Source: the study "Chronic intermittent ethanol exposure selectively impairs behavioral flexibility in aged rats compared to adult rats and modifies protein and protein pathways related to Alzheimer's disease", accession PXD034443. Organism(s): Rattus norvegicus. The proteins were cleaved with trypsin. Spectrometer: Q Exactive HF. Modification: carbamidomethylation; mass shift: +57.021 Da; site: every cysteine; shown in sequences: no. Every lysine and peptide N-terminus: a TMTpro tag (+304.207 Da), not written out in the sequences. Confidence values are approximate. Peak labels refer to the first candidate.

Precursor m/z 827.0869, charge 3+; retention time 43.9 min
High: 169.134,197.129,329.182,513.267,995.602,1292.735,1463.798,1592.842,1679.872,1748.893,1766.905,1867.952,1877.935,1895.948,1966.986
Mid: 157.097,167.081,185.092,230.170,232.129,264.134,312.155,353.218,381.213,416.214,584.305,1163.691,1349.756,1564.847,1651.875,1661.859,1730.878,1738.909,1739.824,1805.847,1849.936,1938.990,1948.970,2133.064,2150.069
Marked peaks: y2 +VN (232.129) | y3 +P (329.182) | y4 +S (416.214) | y5 +P (513.267) | y6 +A (584.305) | b3 +EKE (995.602) | b5 +PA (1163.691) | b6 +E (1292.735) | b7 +G (1349.756) | b8 +N (1463.798) | b9 +E (1592.842) | b10 +S (1679.872) | b11 +S (1766.905) | b12 +E (1895.948) | b13 +A (1966.986) | y3-NH3 (312.155) | b10-H2O (1661.859) | b11-H2O (1748.893) | b12-H2O (1877.935) | b13-H2O (1948.970) | b15-H2O (2133.064) | a9 (1564.847) | a10 (1651.875) | a11 (1738.909) | a12 (1867.952) | a13 (1938.990) | int(PS-CO) (157.097) | int(PS-H2O) (167.081) | int(PV-CO) (169.134) | int(PS) (185.092) | int(PV) (197.129) | int(PSPV) (381.213)
Leading candidate: EKEPAEGNESSEAPSPVN
Chance of being right: 99%
Other contenders: n/a
Molecular formula: C92[13C]14H169N23[15N]4O40; Precursor mass error: +0.7 ppm; Matched intensity: 94%; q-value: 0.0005; Observed mass: 2478.239 Da; Cleavage: one end was not made by the enzyme; Order not shown by the fragments: E1-E3, P4-A5, V17-N18